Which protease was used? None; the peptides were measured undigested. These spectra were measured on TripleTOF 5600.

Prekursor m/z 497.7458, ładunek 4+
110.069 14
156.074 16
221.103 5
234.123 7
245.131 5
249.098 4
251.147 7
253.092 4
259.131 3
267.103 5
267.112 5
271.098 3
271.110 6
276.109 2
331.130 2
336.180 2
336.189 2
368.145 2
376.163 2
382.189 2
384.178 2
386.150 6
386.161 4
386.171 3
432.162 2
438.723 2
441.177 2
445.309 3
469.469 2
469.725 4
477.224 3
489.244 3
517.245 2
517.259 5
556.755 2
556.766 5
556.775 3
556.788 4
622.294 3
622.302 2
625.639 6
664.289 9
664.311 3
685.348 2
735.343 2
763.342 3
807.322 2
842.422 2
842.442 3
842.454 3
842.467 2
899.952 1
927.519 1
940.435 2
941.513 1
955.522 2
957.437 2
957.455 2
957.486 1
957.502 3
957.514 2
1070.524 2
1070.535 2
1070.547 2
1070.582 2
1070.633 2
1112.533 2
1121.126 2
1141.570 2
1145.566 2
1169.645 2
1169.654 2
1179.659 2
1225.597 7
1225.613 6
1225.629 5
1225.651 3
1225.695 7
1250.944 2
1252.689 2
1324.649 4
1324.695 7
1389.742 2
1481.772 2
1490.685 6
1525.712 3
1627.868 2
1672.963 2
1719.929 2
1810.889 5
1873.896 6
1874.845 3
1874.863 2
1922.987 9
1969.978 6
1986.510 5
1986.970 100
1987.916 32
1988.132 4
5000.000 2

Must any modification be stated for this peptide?
Yes, the peptide carries oxidation on M5.

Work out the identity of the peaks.
156.07 [y(1) +H]; 271.10 [y(2) +D]; 384.18 [y(3) +I]; 1112.53 [y(9)]; 556.77 [y(9)^2]; 1225.61 [y(10) +I]; 1324.70 [y(11) +V]; 1874.86 [y(15)]; 625.64 [y(15)^3]; 469.47 [y(15)^4]; 251.15 [b(2) +IH]; 517.25 [b(4) +EH]; 259.13 [b(4)^2]; 664.29 [b(5) +M(ox)]; 763.34 [b(6) +V]; 382.19 [b(6)^2]; 438.72 [b(7)^2 +I]; 489.24 [b(8)^2 +T]; 1490.69 [b(12)]; 253.09 [y(2)-H2O]; 1810.89 [y(15)-CH4SO]; 110.07 [imm(H)]; 469.73 [y(15)^4 M+1]

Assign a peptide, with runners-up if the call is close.
IHEHM(ox)VITDRIENIDH 99%